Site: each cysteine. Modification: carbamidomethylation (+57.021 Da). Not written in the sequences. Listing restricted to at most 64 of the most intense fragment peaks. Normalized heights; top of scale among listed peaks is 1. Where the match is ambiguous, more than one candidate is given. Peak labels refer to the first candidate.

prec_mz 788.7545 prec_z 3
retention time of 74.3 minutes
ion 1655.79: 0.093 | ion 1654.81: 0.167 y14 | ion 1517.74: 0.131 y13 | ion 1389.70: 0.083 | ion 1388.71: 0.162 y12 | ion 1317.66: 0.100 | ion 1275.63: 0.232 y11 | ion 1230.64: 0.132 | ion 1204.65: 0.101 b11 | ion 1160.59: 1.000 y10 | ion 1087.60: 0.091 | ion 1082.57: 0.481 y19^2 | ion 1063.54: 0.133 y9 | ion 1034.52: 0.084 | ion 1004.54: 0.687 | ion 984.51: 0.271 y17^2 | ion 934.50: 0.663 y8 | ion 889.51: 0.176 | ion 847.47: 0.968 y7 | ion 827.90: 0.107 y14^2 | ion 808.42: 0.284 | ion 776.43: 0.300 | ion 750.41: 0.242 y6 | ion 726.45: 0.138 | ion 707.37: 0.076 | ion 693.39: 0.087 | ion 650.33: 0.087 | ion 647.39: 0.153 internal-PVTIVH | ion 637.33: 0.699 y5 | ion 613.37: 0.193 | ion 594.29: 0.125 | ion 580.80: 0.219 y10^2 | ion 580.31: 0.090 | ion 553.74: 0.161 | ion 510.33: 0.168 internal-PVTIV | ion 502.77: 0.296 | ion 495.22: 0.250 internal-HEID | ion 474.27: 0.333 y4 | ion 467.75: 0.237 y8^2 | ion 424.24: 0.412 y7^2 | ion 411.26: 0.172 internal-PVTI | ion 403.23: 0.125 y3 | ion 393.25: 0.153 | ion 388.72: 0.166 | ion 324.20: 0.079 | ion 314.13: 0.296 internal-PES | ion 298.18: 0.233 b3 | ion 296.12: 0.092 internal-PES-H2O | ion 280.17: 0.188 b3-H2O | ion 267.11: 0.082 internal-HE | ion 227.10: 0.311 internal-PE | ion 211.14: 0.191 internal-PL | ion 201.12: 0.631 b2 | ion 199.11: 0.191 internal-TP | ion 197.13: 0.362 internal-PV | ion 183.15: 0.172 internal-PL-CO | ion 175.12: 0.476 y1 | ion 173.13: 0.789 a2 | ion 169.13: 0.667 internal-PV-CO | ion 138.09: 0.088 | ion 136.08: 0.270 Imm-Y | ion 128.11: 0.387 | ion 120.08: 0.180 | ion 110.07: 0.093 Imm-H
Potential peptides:
1) VTPVTIVHEIDPESPLYALDR	0.99
Mods: none
Formula: C107H170N26O34
Explained intensity: 74%
Source protein: Inward rectifier potassium channel 16 (KCNJ16, A0A8D0P7X0)
Observed mass: 2363.242 Da
Cleavage: one end was not made by the enzyme

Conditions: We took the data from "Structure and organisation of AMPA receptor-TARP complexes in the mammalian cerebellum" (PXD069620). The biological source of the sample is Sus scrofa domesticus. Experimental condition: material: cerebellar synaptosome AMPA receptor complexes; treatment: GluA4 nanobody (Nb74) pull-down. Digestion enzyme: trypsin. Tandem mass spectra were obtained on Q Exactive Plus by means of HCD fragmentation.